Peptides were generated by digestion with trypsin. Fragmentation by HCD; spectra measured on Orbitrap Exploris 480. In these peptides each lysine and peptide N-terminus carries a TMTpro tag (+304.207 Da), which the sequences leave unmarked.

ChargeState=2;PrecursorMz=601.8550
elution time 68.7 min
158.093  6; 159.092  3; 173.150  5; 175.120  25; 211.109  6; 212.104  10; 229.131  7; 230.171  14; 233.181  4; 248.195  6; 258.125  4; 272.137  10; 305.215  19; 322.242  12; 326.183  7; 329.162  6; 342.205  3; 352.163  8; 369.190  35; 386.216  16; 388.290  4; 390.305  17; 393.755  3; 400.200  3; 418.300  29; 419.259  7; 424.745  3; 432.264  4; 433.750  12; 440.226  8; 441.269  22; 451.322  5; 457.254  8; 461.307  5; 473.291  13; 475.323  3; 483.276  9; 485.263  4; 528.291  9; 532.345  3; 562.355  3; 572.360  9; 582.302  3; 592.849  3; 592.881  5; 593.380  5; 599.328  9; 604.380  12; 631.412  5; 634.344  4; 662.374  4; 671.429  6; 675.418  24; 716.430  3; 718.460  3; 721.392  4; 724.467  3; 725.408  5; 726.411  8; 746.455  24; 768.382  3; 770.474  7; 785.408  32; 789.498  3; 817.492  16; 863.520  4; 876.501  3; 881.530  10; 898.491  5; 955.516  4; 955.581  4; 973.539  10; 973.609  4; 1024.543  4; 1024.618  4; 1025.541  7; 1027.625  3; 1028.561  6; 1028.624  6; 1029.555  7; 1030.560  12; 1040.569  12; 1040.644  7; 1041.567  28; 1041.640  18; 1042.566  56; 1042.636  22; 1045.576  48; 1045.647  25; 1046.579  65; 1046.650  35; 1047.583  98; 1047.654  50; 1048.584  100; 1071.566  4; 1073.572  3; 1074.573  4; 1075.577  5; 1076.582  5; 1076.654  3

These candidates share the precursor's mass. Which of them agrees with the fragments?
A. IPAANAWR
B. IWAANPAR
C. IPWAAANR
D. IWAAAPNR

The answer is IWAAAPNR, option D. Matched ions (b and y): 3 for A, 10 for B, 3 for C and 12 for D.

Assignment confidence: confident, 99%
What each peak is: y1-NH3 = 158.093, W immonium = 159.092, y1 = 175.120, y4++ = 229.131, y2-NH3 = 272.137, tag ion = 305.215, int. WAA = 329.162, y3-NH3 = 369.190, y3 = 386.216, a1 = 390.305, int. WAAA = 400.200, b1 = 418.300, y4-NH3 = 440.226, y4 = 457.254, y5 = 528.291, y6-NH3 = 582.302, parent-H2O++ = 592.849, y6 = 599.328, b2 = 604.380, b3 = 675.418, a4 = 718.460, b4 = 746.455, y7-NH3 = 768.382, y7 = 785.408, a5 = 789.498, b5 = 817.492